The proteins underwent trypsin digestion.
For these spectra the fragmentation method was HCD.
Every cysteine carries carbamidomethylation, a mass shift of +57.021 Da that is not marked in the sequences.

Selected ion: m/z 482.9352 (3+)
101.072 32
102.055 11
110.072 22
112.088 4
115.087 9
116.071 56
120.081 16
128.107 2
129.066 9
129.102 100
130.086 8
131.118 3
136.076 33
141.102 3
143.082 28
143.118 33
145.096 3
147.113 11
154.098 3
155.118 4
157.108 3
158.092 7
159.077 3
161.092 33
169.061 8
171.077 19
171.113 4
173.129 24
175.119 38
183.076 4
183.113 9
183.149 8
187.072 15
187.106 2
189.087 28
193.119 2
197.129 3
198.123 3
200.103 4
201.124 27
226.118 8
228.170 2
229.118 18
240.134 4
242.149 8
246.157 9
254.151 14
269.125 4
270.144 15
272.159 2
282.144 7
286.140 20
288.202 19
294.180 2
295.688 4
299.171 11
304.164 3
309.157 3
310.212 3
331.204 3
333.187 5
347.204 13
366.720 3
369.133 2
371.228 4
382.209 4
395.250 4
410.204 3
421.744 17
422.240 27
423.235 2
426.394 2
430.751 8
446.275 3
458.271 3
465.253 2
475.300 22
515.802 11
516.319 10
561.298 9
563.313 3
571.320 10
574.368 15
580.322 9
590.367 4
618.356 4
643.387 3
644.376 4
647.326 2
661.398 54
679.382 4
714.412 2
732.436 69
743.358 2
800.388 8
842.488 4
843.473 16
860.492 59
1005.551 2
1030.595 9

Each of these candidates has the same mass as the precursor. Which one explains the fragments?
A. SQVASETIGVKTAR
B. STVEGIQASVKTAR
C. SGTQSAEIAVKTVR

Answer: B
Matched b and y ions: 5 for A, 15 for B and 1 for C.

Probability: 0.99
Fragment matches:
175.119,y1+ +R
246.157,y2+ +A
347.204,y3+ +T
475.300,y4+ +K
574.368,y5+ +V
661.398,y6+ +S
331.204,y6++
732.436,y7+ +A
366.720,y7++
860.492,y8+ +Q
430.751,y8++
1030.595,y10+ +GI
515.802,y10++
580.322,y11++ +E
189.087,b2+ +ST
157.108,y1-H2O+
158.092,y1-NH3+
458.271,y4-NH3+
643.387,y6-H2O+
644.376,y6-NH3+
842.488,y8-H2O+
843.473,y8-NH3+
421.744,y8-H2O++
422.240,y8-NH3++
571.320,y11-H2O++
171.077,b2-H2O+
270.144,b3-H2O+
161.092,a2+
143.118,GI-CO internal
159.077,AS internal
169.061,EG-H2O internal
171.113,GI internal
173.129,TV-CO internal
183.113,TV-H2O internal
187.072,EG internal
187.106,SV internal
200.103,QA internal
201.124,TV internal
228.170,VK internal
229.118,VE internal
242.149,IQ internal
286.140,VEG internal
299.171,GIQ internal
101.072,Q immonium
102.055,E immonium
112.088,R-NH3 immonium